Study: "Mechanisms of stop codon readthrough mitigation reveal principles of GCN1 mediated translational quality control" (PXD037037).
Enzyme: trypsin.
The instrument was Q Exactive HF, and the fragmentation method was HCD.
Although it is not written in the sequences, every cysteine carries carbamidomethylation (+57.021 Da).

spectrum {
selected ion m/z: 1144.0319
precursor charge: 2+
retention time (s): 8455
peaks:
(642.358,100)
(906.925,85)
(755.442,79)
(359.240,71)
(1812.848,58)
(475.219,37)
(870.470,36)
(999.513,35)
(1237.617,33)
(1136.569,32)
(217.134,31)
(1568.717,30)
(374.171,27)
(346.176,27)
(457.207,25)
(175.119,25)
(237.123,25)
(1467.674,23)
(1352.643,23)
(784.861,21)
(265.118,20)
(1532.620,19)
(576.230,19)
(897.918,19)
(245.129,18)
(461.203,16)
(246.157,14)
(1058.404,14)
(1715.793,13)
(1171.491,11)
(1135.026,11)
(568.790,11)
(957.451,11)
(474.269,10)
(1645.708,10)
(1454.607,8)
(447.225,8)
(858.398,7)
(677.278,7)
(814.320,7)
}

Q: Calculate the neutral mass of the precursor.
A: 2286.049 Da, found by subtracting 1.00728 from the m/z and multiplying the difference by 2.

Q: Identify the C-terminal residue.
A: R (arginine).

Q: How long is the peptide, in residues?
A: Length: 20 residues.

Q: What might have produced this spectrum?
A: (-17.03)-QVYTPFTDDTHEDLPADIAR
Confidence: almost certain, 99%
Competing matches: none

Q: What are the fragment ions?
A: 175.119 -> y(1); 217.134 -> internal PF-CO; 237.123 -> internal YT-CO; 245.129 -> internal PF; 246.157 -> y(2); 265.118 -> internal YT; 346.176 -> a(3); 359.240 -> y(3); 374.171 -> b(3); 447.225 -> a(4); 457.207 -> b(4)-H2O; 461.203 -> internal PFTD; 474.269 -> y(4); 475.219 -> b(4); 568.790 -> y(10)++; 576.230 -> internal PFTDD; 642.358 -> y(6); 677.278 -> internal PFTDDT; 755.442 -> y(7); 784.861 -> y(14)++; 858.398 -> y(15)++; 870.470 -> y(8); 897.918 -> y(16)-H2O++; 906.925 -> y(16)++; 957.451 -> y(17)++; 999.513 -> y(9); 1135.026 -> precursor-H2O++; 1136.569 -> y(10); 1237.617 -> y(11); 1352.643 -> y(12); 1467.674 -> y(13); 1532.620 -> b(13); 1568.717 -> y(14); 1645.708 -> b(14); 1715.793 -> y(15); 1812.848 -> y(16)